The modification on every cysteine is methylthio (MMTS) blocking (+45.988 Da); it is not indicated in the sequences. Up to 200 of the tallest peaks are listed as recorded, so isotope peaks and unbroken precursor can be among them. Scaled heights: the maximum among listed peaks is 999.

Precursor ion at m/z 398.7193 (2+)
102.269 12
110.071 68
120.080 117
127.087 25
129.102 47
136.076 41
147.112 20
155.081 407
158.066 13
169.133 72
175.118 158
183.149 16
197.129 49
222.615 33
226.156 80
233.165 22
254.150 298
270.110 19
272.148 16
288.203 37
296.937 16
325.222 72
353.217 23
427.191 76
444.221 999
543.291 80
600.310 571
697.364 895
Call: VPGVPGDR
ID confidence: 99%
Also possible: none in contention
Precursor error: +0.2 ppm; Matched intensity: 90%; Bonds covered: 5 of 7
Peak identities:
127.087 int PG-CO
155.081 int PG
169.133 a2
175.118 y1
197.129 b2
222.615 y4²⁺
226.156 a3
254.150 b3
270.110 int PGD
272.148 y5²⁺
325.222 a4
353.217 b4
427.191 y4-NH3
444.221 y4
543.291 y5
600.310 y6
697.364 y7

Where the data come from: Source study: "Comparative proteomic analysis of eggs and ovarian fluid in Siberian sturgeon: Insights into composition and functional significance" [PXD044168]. The origin of the sample is Acipenser baerii. Comparative proteomic study of eggs and ovarian fluid collected from the same five hormonally stimulated Siberian sturgeon females in the spawning season. The aim was to characterise the protein composition of both materials and identify differentially abundant proteins and their functions. Proteolysis was carried out with trypsin. Analysis was carried out on Orbitrap Exploris 480.